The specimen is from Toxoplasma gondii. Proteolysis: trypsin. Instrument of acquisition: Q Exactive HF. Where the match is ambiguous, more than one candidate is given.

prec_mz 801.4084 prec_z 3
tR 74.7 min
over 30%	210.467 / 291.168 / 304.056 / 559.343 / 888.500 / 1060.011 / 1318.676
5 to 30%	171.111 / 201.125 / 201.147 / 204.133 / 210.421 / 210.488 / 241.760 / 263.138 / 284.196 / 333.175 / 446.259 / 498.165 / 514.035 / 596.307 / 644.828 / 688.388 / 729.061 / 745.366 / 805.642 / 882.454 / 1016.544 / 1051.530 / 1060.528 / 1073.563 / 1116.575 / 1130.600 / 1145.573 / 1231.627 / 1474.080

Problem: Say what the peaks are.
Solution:
y2	204.133
y3	333.175
y4	446.259
y5	559.343
y6	688.388
y8	888.500
y10	1016.544
y12	1130.600
y14	1318.676
y21 2+	1060.011
b2	171.111
b3	284.196
b6-H2O	596.307

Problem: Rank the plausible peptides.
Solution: LGLSNEFSHVSTGGGASLELLEGK (0.99)

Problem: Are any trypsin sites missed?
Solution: Zero missed sites.

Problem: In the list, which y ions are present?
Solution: y2, y3, y4, y5, y6, y8, y10, y12, y14 and y21.

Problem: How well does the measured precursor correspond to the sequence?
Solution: A theoretical m/z of 801.4114 puts the error at -3.8 ppm.

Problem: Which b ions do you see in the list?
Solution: b2 and b3.